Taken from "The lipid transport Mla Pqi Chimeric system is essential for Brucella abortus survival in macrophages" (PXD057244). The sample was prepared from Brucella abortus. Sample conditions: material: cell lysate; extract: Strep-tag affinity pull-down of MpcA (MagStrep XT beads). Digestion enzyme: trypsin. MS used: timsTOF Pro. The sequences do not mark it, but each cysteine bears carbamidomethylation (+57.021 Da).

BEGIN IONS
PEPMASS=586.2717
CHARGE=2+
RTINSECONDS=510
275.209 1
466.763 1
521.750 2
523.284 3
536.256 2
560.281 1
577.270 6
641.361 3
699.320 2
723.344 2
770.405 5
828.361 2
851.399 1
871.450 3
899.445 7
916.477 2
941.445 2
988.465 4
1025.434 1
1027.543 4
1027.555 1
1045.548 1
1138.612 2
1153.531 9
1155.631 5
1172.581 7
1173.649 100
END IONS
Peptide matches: {"ETLEYHHDK": "probable"}
Molecular formula: C51H74N14O18 | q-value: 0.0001 | Source protein: Superoxide dismutase (BruAb1_0588, Q57EG8) | Residues: 22-30 | Neutral mass: 1170.529 Da | Stretches of unproven order: H6-D8
Fragment assignments: y8++ = 521.75, y4 = 536.26, prec-H2O++ = 577.27, y5 = 699.32, y6 = 828.36, y7 = 941.45, b8 = 1025.43